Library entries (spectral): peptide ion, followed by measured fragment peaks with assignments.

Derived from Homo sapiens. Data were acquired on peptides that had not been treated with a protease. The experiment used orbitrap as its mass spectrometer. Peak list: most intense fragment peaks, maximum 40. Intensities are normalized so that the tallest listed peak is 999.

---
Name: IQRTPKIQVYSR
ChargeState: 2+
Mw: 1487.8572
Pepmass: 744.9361
mz: [110.069,112.087,129.102,131.118,136.076,156.077,175.119,226.155,242.150,245.125,275.126,398.251,471.305,499.299,652.342,724.447,736.424,765.427,819.521,837.531,965.588,990.574,1036.663,1047.594,1064.657,1091.621,1199.730,1230.695,1247.719,1286.758,1314.755,1332.768,1341.726,1358.751,1427.813,1444.839,1453.829,1470.838,1488.864]
y: [32,11,28,12,14,16,35,10,23,10,11,30,11,13,13,13,47,18,15,10,13,133,29,23,17,67,11,40,24,13,10,16,18,30,32,118,36,146,999]
ann: [null,"imm(R-NH3)",null,null,"imm(Y)",null,"y1",null,"b2","y2-NH3",null,"b3","a4","b4","y5","b6","precursor-NH3++","y6","b7-H2O","b7","b8","y8","a9",null,"b9","y9",null,"y10-NH3","y10","a11","b11",null,null,"y11-NH3",null,null,null,null,"precursor"]
Conf.: secure

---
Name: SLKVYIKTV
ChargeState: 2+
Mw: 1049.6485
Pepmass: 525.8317
mz: [110.071,118.086,120.081,129.102,130.086,132.102,136.076,147.113,166.086,171.149,173.128,183.149,184.073,201.123,216.098,217.137,219.134,230.150,235.144,242.186,244.093,248.161,263.139,312.192,329.218,347.229,410.276,421.280,428.286,458.298,476.323,504.317,591.315,591.351,605.364,623.380,632.413,704.434,722.445,921.512]
y: [80,35,199,999,39,27,108,66,38,42,366,48,26,87,37,26,99,31,31,90,34,88,79,26,52,111,32,28,107,86,37,53,28,47,105,27,37,66,29,71]
ann: [null,"y1",null,null,null,null,"imm(Y)",null,null,null,"a2",null,null,"b2",null,null,"y2",null,null,null,null,null,null,"y5++","b3","y3","b4-H2O",null,"b4",null,null,"int LKVY",null,"b5","y5-H2O","y5",null,"b6","y6",null]
Conf.: secure

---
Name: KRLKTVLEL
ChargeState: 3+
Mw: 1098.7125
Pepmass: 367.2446
mz: [110.071,120.081,122.065,129.102,131.070,132.102,133.032,133.086,140.143,144.078,150.058,155.070,166.091,173.128,197.128,221.080,239.176,243.134,296.208,308.172,314.170,349.163,356.714,363.753,370.220,370.711,413.256,427.254,470.273,526.383,609.420,681.477,698.503,726.499,749.539,794.559,809.536,811.587,839.582,940.630]
y: [607,306,144,176,98,999,108,519,188,175,119,164,126,215,188,177,151,294,111,109,218,106,437,228,118,127,236,114,121,160,110,233,685,166,185,234,269,777,307,128]
ann: [null,null,null,null,null,"y1",null,null,null,null,null,null,null,null,null,null,null,"y2-H2O",null,null,null,null,null,"b6++",null,null,null,null,null,"b4","b5-H2O",null,"a6","b6",null,null,null,"a7","b7",null]
Conf.: secure

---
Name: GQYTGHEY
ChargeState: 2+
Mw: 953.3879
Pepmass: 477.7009
mz: [110.071,124.039,129.066,129.102,136.076,141.066,152.034,167.093,169.061,182.081,186.087,195.088,228.113,239.114,247.108,267.109,270.897,293.113,296.135,315.177,324.130,364.883,382.893,383.881,401.891,412.162,425.178,431.203,448.182,459.199,470.167,495.833,505.204,542.236,560.247,570.230,588.241,606.252,751.304,769.315]
y: [901,112,585,337,724,334,420,342,999,136,907,542,125,110,379,366,212,195,661,114,281,591,180,211,178,127,326,481,481,275,191,339,293,109,227,182,345,448,101,150]
ann: ["imm(H)",null,null,null,"imm(Y)",null,null,"int GH-CO","b2-NH3","y1","b2","int GH",null,"int HE-CO",null,"int HE",null,"y2-H2O","int TGH",null,"int GHE",null,null,null,null,null,"int TGHE",null,"y3","int YTGH",null,null,"y4",null,null,null,"y5-H2O","y5","y6-H2O","y6"]
Conf.: secure

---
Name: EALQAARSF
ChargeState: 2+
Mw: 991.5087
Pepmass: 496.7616
mz: [110.071,115.087,120.081,129.102,131.118,136.076,143.081,155.081,157.133,166.086,173.092,183.076,201.087,203.081,211.119,227.034,242.150,253.119,257.641,282.156,296.160,299.183,313.187,331.175,383.215,404.225,409.220,410.215,480.256,515.257,532.284,551.293,644.312,661.342,662.324,679.352,763.445,792.435,860.499,863.473]
y: [43,50,127,110,101,87,43,175,69,63,331,174,311,62,86,95,100,54,44,37,85,39,64,132,87,64,133,43,348,68,65,999,44,75,443,765,59,278,37,56]
ann: [null,"int AA-CO","imm(F)",null,null,null,"int AA",null,null,"y1","a2","b2-H2O","b2",null,null,null,"int LQ","y2",null,null,"b3-H2O","int AAR","int ALQ","y6-H2O++",null,null,"y3",null,"y4",null,null,"y5",null,"y6-H2O","y6-NH3","y6",null,"y7",null,"y8"]
Conf.: secure